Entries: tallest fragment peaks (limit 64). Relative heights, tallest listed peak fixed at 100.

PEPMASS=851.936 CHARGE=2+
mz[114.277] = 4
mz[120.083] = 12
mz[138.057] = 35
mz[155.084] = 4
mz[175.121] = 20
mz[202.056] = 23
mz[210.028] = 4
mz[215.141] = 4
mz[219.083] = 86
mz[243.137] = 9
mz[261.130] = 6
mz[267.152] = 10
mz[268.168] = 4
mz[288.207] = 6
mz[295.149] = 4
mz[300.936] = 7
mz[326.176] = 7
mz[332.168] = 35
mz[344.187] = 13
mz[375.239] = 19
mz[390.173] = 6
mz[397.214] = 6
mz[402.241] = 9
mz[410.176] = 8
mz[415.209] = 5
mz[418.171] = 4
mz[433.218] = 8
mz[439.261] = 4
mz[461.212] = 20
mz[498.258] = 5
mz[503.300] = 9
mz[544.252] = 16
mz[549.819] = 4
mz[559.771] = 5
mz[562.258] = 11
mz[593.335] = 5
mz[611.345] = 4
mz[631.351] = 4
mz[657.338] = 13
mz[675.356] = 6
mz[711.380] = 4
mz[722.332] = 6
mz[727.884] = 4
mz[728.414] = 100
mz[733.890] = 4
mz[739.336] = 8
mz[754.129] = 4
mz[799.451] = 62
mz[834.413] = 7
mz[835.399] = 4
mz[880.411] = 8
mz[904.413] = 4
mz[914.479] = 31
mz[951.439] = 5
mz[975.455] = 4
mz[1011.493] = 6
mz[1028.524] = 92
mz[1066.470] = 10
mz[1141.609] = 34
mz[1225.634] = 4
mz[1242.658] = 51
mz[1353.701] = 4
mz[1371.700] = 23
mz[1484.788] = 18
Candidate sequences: {"AM(+15.99)LETINDAPQQSIR": "firm, 99%"}
Mods: oxidation on M2; Molecular formula: C70H119N21O26S; Matched intensity: 77%; Backbone bonds with an ion: 12 of 14; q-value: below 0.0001; From protein: 16S rRNA (cytosine(967)-C(5))-methyltransferase (rsmB, A0AB35FYH1); Position in protein: 172-186; Protein's organism: Leuconostoc gelidum; Measured neutral mass: 1701.857 Da; Stretches of unproven order: A1-M2, P10-Q11
Peak annotations:
175.121	y1+
288.207	y2+
375.239	y3+
503.300	y4+
728.414	y6+
799.451	y7+
914.479	y8+
1028.524	y9+
1141.609	y10+
1242.658	y11+
1371.700	y12+
1484.788	y13+
219.083	b2+
332.168	b3+
461.212	b4+
562.258	b5+
904.413	b8+
975.455	b9+
1011.493	y9-NH3+
1225.634	y11-NH3+
1353.701	y12-H2O+
733.890	y13-H2O++
155.084	b2-CH4SO+
268.168	b3-CH4SO+
397.214	b4-CH4SO+
544.252	b5-H2O+
611.345	b6-CH4SO+
657.338	b6-H2O+
433.218	a4+
215.141	int. TI
243.137	int. LE
261.130	int. M(+15.99)L
326.176	int. LET-H2O
344.187	int. LET
390.173	int. M(+15.99)LE

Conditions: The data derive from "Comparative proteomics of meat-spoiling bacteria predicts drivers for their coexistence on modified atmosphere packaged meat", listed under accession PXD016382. The sample: material: bacterial cells; medium: meat simulation medium; time: exponential growth phase. Digestion enzyme: trypsin. Instrument used: Q Exactive HF-X. Fragmentation used: HCD.